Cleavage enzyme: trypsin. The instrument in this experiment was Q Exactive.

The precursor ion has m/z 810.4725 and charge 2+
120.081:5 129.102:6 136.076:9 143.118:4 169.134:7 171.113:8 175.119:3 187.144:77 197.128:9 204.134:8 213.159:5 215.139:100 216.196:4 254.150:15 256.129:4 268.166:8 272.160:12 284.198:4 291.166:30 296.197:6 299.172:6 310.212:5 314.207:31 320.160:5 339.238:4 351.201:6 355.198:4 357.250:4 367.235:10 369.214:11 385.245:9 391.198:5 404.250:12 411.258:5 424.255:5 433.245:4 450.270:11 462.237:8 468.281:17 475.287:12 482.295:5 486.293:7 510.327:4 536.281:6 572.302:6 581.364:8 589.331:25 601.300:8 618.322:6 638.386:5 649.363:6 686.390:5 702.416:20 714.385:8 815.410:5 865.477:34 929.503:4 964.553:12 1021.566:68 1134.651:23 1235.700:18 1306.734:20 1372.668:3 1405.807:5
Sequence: TLVATLGVYLNALSGK
Est. probability: 0.99
Modifications: none
Chemical formula: C74H126N18O22
Mass error: +0.6 ppm
Share of listed intensity explained: 83%
Cleavages seen: 13 of 15
Neutral mass: 1618.930 Da
Residues whose order the peaks leave open: T1-L2, G15-K16
Ions assigned: y2 204.134, y3 291.166, y4 404.250, y5 475.287, y6 589.331, y7 702.416, y8 865.477, y8^2+ 433.245, y9 964.553, y10 1021.566, y11 1134.651, y12 1235.700, y13 1306.734, y14 1405.807, b2 215.139, b3 314.207, b4 385.245, b5 486.293, y1-18 129.102, y6-17 572.302, b2-18 197.128, b3-18 296.197, b4-18 367.235, b5-18 468.281, b6-18 581.364, b7-18 638.386, a2 187.144, a4 357.250, int VA-28 143.118, int VA 171.113, int LV 213.159, int VAT-18 254.150, int VAT 272.160, int LVA 284.198, int LNA 299.172, int GVY 320.160, int YLN 391.198, int YLNA 462.237, imm Y 136.076